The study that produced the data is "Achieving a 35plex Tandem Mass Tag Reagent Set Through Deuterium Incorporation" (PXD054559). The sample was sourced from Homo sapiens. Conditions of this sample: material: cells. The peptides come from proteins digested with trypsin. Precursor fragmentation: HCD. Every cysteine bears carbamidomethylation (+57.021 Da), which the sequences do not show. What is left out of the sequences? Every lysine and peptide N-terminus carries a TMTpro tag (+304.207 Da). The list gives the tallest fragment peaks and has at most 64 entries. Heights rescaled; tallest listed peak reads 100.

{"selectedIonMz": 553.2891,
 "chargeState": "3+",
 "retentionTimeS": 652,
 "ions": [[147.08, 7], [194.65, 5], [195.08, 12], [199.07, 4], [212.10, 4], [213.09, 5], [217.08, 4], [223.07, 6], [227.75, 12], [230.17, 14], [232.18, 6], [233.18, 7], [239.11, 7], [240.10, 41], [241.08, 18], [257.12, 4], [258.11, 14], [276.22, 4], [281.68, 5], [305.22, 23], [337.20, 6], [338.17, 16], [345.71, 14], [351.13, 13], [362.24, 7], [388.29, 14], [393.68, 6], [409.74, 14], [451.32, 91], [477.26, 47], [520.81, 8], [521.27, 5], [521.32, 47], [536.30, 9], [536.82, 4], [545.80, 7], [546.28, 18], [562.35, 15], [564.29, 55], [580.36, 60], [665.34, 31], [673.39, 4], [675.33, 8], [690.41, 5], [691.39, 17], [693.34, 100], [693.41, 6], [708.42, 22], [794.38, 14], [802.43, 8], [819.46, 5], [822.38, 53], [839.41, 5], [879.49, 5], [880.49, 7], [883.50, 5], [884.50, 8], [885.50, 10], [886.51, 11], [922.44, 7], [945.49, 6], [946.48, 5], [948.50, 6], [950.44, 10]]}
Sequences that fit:
- GDSEEQQEK: near certain, 99%
Modified residues: only the fixed ones; Molecular formula: C56[13C]14H114N14[15N]4O27; Precursor mass error: +0.2 ppm; Intensity explained: 69%; Backbone bonds with an ion: 8 of 8; From protein: AT-rich interactive domain-containing protein 1B (ARID1B, Q8NFD5); Residues: 1933-1941; Organism: Homo sapiens
Annotated peaks: 199.07 is SE-H2O internal | 217.08 is SE internal | 240.10 is EQ-H2O internal | 257.12 is QQ internal | 258.11 is EQ internal | 281.68 is y2-H2O(2+) | 305.22 is whole tag | 345.71 is y3-H2O(2+) | 362.24 is b1 | 409.74 is y4-H2O(2+) | 451.32 is y1 | 477.26 is b2 | 536.30 is a3 | 546.28 is b3-H2O | 562.35 is y2-H2O | 564.29 is b3 | 580.36 is y2 | 665.34 is a4 | 675.33 is b4-H2O | 690.41 is y3-H2O | 691.39 is y3-NH3 | 693.34 is b4 | 708.42 is y3 | 794.38 is a5 | 819.46 is y4-NH3 | 822.38 is b5 | 922.44 is a6 | 948.50 is y5-NH3 | 950.44 is b6